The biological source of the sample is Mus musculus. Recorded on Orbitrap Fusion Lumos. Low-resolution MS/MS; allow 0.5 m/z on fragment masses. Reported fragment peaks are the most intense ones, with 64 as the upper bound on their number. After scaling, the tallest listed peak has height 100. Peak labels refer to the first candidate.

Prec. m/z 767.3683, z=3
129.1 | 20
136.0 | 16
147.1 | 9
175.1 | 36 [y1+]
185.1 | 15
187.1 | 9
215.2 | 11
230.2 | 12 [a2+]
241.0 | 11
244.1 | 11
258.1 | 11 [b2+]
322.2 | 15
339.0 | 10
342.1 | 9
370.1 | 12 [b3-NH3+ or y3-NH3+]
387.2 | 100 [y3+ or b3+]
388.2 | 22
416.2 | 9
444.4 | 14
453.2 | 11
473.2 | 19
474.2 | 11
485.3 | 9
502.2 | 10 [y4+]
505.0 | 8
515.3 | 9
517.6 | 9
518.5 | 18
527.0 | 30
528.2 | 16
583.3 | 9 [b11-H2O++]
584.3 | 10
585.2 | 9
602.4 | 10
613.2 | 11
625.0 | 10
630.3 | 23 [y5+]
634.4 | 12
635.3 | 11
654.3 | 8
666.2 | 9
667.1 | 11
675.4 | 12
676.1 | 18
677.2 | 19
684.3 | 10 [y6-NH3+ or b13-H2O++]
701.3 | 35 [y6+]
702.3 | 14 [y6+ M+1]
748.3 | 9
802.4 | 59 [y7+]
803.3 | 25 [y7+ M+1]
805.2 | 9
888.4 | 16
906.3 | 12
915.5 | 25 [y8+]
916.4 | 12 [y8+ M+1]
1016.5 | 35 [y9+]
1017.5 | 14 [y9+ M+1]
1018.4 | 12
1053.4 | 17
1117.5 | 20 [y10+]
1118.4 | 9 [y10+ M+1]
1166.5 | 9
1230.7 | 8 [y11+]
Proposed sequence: QEEGLHAGTM[+15.9949]LTTLTAQDPDR - 99%
Modifications: oxidation on M10
Molecular formula: C94H154N28O37S
Calculated monoisotopic mass: 2299.0750 Da
Intensity explained: 47%
Bonds covered: 10 of 20
Organism: Mus musculus
Order taken from the database: Q1-E2, E3-M10, D18-D20